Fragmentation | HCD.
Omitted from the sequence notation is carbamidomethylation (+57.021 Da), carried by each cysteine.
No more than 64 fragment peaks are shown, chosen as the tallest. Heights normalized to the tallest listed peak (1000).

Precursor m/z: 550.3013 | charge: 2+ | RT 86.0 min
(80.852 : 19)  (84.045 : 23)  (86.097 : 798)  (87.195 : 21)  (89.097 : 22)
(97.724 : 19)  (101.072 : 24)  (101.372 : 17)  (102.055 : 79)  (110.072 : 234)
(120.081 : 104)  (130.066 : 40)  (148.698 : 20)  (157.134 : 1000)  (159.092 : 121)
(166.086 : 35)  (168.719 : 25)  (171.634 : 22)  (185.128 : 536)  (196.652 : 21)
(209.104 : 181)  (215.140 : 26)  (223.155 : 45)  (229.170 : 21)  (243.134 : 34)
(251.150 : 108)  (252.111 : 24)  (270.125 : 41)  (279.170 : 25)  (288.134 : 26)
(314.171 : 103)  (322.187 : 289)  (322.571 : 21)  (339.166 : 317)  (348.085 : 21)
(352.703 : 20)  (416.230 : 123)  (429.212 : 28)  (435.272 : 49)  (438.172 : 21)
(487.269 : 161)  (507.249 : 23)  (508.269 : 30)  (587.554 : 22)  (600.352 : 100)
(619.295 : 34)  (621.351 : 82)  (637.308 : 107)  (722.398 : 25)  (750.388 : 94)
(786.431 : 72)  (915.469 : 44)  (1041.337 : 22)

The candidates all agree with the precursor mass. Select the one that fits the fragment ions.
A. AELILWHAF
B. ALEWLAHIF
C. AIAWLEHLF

Chosen: B (ALEWLAHIF). Matched b and y ions per candidate: 3 for A, 9 for B and 5 for C.

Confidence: 99%
Identified fragments:
Imm-E-H2O	84.045
Imm-L/I	86.097
Imm-E	102.055
Imm-H	110.072
Imm-F	120.081
a2+	157.134
Imm-W	159.092
y1+	166.086
b2+	185.128
internal AH	209.104
internal LE-CO	215.140
internal HI-CO	223.155
internal LE	243.134
internal HI	251.150
y2+	279.170
b3+	314.171
internal LAH	322.187
y3+	416.230
internal LEW	429.212
internal LAHI	435.272
y4+	487.269
internal WLAH	508.269
y5+	600.352
y6+	786.431
y7+	915.469